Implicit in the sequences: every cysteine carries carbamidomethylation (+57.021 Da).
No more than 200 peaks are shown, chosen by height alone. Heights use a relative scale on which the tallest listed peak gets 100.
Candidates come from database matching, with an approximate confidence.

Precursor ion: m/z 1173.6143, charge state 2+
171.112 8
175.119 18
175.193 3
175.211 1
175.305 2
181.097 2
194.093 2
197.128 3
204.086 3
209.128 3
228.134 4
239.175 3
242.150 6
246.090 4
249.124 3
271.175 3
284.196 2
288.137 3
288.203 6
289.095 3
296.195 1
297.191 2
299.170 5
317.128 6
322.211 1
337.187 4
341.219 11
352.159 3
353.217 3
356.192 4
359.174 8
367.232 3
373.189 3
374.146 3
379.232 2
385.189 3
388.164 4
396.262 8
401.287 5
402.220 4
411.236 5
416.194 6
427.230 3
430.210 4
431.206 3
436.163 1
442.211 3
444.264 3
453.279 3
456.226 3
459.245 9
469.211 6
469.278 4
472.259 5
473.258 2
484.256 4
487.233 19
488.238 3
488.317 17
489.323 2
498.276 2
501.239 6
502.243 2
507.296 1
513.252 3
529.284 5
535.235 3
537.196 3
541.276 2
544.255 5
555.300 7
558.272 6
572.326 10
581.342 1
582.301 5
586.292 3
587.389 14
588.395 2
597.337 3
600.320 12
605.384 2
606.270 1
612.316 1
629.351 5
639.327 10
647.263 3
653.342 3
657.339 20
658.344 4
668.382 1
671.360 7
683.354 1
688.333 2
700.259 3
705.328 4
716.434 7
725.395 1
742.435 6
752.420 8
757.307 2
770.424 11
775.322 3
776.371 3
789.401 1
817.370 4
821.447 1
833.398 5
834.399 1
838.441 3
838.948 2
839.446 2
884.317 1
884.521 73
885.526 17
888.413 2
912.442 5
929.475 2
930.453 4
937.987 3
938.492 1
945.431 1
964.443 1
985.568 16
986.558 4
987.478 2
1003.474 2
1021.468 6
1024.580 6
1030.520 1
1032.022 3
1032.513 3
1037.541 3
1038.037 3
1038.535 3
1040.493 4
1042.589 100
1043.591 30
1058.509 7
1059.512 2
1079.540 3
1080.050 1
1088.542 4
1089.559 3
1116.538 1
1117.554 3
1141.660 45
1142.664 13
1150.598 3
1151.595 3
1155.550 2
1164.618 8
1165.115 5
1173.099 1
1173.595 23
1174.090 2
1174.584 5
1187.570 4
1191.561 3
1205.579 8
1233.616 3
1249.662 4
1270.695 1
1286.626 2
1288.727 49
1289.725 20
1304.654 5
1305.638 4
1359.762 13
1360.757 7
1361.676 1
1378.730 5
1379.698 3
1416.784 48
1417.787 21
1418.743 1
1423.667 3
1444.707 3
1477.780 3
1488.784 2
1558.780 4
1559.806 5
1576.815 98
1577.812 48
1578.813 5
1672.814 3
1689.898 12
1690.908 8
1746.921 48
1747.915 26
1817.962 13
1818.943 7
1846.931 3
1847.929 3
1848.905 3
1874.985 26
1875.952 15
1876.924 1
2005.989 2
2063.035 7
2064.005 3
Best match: VAIGMGAGICGAFVGTPAEVSLIR
Estimated probability: 99%
Runners-up: none found
Modifications: only the fixed ones | Error: -4.1 ppm | Matched intensity: 71% | Bonds covered: 21 of 23 | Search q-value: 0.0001 | Protein: Mitochondrial 2-oxoglutarate/malate carrier protein (PSYICH_LOCUS2028, A0A9P0CAR4) | Residues: 111-134 | Order not shown by the fragments: V1-A2, P17-A18
Interpreted peaks:
m/z 175.119: y1 +R
m/z 288.203: y2 +I
m/z 401.287: y3 +L
m/z 488.317: y4 +S
m/z 587.389: y5 +V
m/z 716.434: y6 +E
m/z 884.521: y8 +PA
m/z 985.568: y9 +T
m/z 1042.589: y10 +G
m/z 1141.660: y11 +V
m/z 1288.727: y12 +F
m/z 1359.762: y13 +A
m/z 1416.784: y14 +G
m/z 1576.815: y15 +C
m/z 1689.898: y16 +I
m/z 1746.921: y17 +G
m/z 1817.962: y18 +A
m/z 1874.985: y19 +G
m/z 937.987: y19^2
m/z 2063.035: y21 +GM
m/z 1032.022: y21^2
m/z 171.112: b2 +VA
m/z 284.196: b3 +I
m/z 341.219: b4 +G
m/z 472.259: b5 +M
m/z 529.284: b6 +G
m/z 600.320: b7 +A
m/z 657.339: b8 +G
m/z 770.424: b9 +I
m/z 930.453: b10 +C
m/z 987.478: b11 +G
m/z 1058.509: b12 +A
m/z 1205.579: b13 +F
m/z 1304.654: b14 +V
m/z 1361.676: b15 +G
m/z 271.175: y2-NH3
m/z 1024.580: y10-H2O
m/z 929.475: y19-NH3^2
m/z 582.301: b7-H2O
m/z 639.327: b8-H2O
m/z 752.420: b9-H2O
m/z 912.442: b10-H2O
m/z 1040.493: b12-H2O
m/z 1187.570: b13-H2O
m/z 1286.626: b14-H2O
m/z 1444.707: b16-H2O
m/z 444.264: a5
m/z 572.326: a7
m/z 1030.520: a12
m/z 1164.618: precursor-H2O^2
m/z 242.150: internal-AIG
m/z 246.090: internal-GMG
m/z 289.095: internal-CGA
m/z 299.170: internal-GAGI
m/z 317.128: internal-GMGA
m/z 359.174: internal-IGMG
m/z 373.189: internal-AIGM
m/z 388.164: internal-GICG
m/z 436.163: internal-CGAF
m/z 473.258: b5 M+1
m/z 489.323: y4 M+1
m/z 588.395: y5 M+1
m/z 658.344: b8 M+1
m/z 885.526: y8 M+1
m/z 938.492: y19^2 M+1
m/z 1043.591: y10 M+1
m/z 1059.512: b12 M+1
m/z 1142.664: y11 M+1
m/z 1165.115: precursor-H2O^2 M+1
m/z 1289.725: y12 M+1
m/z 1360.757: y13 M+1
m/z 1417.787: y14 M+1
m/z 1577.812: y15 M+1
m/z 1578.813: y15 M+2
m/z 1690.908: y16 M+1
m/z 1747.915: y17 M+1

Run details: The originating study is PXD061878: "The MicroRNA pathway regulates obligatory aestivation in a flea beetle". The material is from Psylliodes chrysocephalus. Recorded for this sample: material: whole body, adult females (pool of 4). The peptides result from digestion with trypsin. The fragmentation method was HCD, and the measurements were made on Q Exactive.